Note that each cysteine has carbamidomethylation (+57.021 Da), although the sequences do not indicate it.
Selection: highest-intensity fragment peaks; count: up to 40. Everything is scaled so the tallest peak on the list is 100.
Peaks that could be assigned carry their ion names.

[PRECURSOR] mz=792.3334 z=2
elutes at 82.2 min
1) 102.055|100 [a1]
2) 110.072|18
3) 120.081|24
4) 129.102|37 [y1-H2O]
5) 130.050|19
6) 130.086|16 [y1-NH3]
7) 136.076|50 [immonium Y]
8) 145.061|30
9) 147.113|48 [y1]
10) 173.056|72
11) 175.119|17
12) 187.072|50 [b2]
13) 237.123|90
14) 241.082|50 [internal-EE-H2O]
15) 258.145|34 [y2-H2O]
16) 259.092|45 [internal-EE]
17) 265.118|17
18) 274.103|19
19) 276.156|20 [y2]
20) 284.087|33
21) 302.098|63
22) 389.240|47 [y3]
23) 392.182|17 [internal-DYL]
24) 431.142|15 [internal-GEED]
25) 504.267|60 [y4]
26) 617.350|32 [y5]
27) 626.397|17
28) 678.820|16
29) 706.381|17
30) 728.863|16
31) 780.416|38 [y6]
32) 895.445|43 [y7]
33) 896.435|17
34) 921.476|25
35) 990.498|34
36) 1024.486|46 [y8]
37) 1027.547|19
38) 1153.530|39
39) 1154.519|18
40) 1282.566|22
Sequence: EGEEDEDYLDLEK (medium); else EGEDEEDYLDLEK (very low)
The peaks leave doubt about the order of one residue pair.
Neutral mass: 1582.652 Da

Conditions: Organisms in this study: Homo sapiens and Mus musculus. Experimental condition: material: exosomes from cell culture supernatant; extract: sequential ultracentrifugation, tryptic digest. Protease for the digest: trypsin. Spectra were acquired by HCD fragmentation.